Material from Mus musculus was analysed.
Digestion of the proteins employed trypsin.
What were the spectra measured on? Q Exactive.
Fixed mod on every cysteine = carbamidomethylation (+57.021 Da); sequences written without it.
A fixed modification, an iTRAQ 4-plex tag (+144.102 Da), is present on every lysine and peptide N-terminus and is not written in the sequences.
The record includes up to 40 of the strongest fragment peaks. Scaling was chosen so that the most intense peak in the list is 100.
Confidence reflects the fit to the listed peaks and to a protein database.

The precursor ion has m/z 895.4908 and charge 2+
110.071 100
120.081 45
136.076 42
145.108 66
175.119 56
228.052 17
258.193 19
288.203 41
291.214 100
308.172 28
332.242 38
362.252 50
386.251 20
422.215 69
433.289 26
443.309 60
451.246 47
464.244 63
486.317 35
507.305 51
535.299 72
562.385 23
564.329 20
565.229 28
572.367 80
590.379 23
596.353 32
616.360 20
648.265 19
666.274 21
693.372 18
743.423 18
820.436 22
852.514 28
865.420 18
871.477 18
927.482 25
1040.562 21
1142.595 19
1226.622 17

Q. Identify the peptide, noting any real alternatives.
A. YNLIGDVGAFYAAK 0.99

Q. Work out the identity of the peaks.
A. y1 291.214, y2 362.252, y3 433.289, y4 596.353, y5 743.423, y7 871.477, y10 1142.595, b1 308.172, b2 422.215, b3 535.299, b6 820.436, a3 507.305, imm F 120.081, imm Y 136.076, intact tag 145.108

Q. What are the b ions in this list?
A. b1, b2, b3 and b6.

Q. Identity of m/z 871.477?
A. The ion y7 accounts for m/z 871.477: the last 7 residues (GAFYAAK), charge 1+.

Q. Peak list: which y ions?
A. y1, y2, y3, y4, y5, y7 and y10.